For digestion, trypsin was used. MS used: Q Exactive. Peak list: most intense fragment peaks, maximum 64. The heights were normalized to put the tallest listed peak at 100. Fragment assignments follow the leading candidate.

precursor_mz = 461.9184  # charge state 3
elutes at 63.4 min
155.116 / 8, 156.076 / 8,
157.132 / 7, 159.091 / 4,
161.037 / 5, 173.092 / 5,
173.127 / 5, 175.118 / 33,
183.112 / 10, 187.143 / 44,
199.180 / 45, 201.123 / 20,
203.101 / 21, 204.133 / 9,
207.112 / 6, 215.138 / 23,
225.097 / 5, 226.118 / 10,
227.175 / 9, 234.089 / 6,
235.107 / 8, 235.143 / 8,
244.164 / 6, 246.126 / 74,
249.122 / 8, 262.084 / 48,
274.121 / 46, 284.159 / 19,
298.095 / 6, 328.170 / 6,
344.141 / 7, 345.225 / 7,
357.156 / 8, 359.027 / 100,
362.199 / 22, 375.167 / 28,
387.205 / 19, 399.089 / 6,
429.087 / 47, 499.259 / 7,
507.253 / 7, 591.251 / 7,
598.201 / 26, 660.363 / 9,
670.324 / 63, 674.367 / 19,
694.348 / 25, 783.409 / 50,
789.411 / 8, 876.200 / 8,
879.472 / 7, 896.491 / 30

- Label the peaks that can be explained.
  {"670.324": "y_7", "783.409": "y_8", "187.143": "a_2", "896.491": "y_9", "375.167": "b_3", "215.138": "b_2", "362.199": "y_4", "387.205": "internal C[Carbamidomethyl]LL", "204.133": "y_2", "357.156": "b_3-H2O", "499.259": "y_5", "173.092": "y_4-NH3++"}

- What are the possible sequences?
  ITC[Carbamidomethyl]LLIGNHSAGK, probability 0.99

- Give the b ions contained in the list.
  b2 and b3.

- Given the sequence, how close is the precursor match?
  Theoretical m/z 461.9186; mass error -0.5 ppm.

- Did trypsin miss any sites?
  There are none.